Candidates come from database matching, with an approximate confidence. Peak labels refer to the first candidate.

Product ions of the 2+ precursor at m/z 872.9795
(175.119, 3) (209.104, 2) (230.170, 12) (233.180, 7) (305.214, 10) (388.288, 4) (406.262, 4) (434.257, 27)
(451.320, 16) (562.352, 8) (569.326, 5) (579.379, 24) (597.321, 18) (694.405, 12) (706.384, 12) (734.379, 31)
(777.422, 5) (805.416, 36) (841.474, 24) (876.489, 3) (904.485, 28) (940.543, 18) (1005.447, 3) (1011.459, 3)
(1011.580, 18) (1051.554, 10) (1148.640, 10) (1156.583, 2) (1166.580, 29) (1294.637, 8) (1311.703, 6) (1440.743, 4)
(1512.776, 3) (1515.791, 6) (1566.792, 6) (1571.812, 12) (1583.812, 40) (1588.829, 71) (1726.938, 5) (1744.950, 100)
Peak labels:
* 1744.950 = prec
* 805.416 = b4
* 734.379 = b3
* 1166.580 = b7
* 904.485 = b5
* 434.257 = b1
* 841.474 = y4
* 579.379 = y2
* 597.321 = b2
* 1011.580 = y6
* 940.543 = y5
* 451.320 = y1
* 706.384 = a3
* 694.405 = y3
* 1051.554 = b6
* 305.214 = cleaved tag
* 1148.640 = y7
* 1294.637 = b8
* 562.352 = y2-NH3
* 1311.703 = y8
* 569.326 = a2
* 777.422 = a4
* 406.262 = a1
* 876.489 = a5
* 209.104 = int(HA)
Candidate: [TMTpro]-EYHAVFDQK[TMTpro] (prob. 99%)
Modifications: a TMTpro tag on the N-terminus and a TMTpro tag on K9
Monoisotopic mass: 1743.9441 Da
Error: +0.2 ppm
Share of listed intensity explained: 72%
Cleavages seen: 8 of 8
Protein match: Beta-glucuronidase (GUSB, A0A9F2WDU9)
Residues: 565-573
Protein's organism: Python bivittatus
Stretches of unproven order: none

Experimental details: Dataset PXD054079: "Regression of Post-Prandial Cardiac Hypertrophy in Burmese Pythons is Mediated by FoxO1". Sample species: Python bivittatus. Conditions of this sample: material: heart ventricle tissue; mixed: pooled feeding timepoints (TMT multiplex). Digestion enzyme: trypsin. Spectrometer: Q Exactive HF-X. Where isotope peaks gave a fragment's charge, it was converted to its singly charged m/z.